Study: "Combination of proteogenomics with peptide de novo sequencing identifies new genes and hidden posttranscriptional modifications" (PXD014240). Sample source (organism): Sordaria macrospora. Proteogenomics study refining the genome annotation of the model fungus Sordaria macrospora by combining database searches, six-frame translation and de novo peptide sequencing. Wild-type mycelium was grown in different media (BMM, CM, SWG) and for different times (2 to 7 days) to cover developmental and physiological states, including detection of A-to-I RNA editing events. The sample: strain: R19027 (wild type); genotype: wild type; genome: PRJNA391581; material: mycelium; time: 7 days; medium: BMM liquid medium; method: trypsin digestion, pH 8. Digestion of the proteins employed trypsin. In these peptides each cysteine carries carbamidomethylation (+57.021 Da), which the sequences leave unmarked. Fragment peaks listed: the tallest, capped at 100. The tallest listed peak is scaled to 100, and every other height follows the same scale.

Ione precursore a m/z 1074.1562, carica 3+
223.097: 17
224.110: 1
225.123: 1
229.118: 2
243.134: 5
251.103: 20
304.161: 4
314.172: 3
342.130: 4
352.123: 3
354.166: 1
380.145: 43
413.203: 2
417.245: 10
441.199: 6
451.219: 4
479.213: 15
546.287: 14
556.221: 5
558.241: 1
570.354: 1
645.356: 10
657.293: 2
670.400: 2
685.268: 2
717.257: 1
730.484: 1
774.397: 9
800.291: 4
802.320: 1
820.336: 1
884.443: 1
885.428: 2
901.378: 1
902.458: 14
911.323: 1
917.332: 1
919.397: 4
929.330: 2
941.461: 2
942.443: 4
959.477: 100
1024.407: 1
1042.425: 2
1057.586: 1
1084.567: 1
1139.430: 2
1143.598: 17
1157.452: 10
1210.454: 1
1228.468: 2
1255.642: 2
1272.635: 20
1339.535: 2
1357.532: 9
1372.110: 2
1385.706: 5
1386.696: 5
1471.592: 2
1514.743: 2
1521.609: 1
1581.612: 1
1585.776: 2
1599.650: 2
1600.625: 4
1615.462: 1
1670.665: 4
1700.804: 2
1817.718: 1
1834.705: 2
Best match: SYEVPEDVDEDELDAELEALGQEVELER [99%]
PTMs: none
Share of listed intensity explained: 75%
Cleavages seen: 14 of 27
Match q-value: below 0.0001
From protein: Charged multivesicular body protein 5 (SMACR_06088, A0A8S8ZT05)
Species: Sordaria macrospora
Precursor neutral mass: 3219.447 Da
Order not shown by the fragments: S1-Y2, P5-D7, D9-L17, A19-L20, E27-R28
Marked peaks: y(8) 959.477, b(3) 380.145, b(2) 251.103, y(11) 1272.635, y(10) 1143.598, b(4) 479.213, y(7) 902.458, y(4) 546.287, y(5) 645.356, y(3) 417.245, y(6) 774.397, int. VPED 441.199, int. PEDVD 556.221, int. EL 243.134, int. PED 342.130, y(2) 304.161, y(8)-NH3 942.443, b(8) 919.397, a(4) 451.219, y(5)-H2O++ 314.172, int. PEDVDE 685.268, int. EV 229.118, y(7)-NH3 885.428, y(8)-H2O 941.461, b(7)-H2O 802.320, b(16)-H2O 1817.718, b(7) 820.336, y(7)-H2O 884.443, int. EL-H2O 225.123